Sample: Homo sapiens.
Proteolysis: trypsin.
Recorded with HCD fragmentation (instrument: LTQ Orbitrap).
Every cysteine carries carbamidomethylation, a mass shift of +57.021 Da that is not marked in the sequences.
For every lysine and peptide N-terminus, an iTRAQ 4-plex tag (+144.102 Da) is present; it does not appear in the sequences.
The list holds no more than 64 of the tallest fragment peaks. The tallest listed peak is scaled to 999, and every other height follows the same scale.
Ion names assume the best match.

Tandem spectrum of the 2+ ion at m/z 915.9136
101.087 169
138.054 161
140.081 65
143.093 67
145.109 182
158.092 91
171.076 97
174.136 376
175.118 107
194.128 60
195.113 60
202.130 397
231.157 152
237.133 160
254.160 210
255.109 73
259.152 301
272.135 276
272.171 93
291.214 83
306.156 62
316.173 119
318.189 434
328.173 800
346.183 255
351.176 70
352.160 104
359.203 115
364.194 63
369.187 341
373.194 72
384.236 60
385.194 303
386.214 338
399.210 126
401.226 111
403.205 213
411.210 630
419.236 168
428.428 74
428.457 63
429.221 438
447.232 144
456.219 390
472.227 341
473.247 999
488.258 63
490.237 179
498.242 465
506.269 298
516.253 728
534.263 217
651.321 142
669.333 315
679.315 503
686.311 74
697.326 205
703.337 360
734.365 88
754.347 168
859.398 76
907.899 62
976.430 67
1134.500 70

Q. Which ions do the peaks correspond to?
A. 386.214 y3+ +PRN, 473.247 y4+ +S, 703.337 y6+ +TE, 976.430 y9+ +GSE, 1134.500 y11+ +GT, 202.130 b1+ +G, 259.152 b2+ +G, 346.183 b3+ +S, 447.232 b4+ +T, 534.263 b5+ +S, 697.326 b6+ +Y, 754.347 b7+ +G, 272.135 y2-NH3+, 369.187 y3-NH3+, 456.219 y4-NH3+, 686.311 y6-NH3+, 328.173 b3-H2O+, 429.221 b4-H2O+, 516.253 b5-H2O+, 679.315 b6-H2O+, 174.136 a1+, 231.157 a2+, 318.189 a3+, 419.236 a4+, 506.269 a5+, 669.333 a6+, 254.160 int(PR), 145.109 whole tag

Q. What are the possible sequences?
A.
1) GGSTSYGTGSETESPRN 0.99

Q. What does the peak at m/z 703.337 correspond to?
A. Assignment for m/z 703.337: y6+, i.e. the last 6 residues (TESPRN), charge 1+.

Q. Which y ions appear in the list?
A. y3, y4, y6, y9 and y11.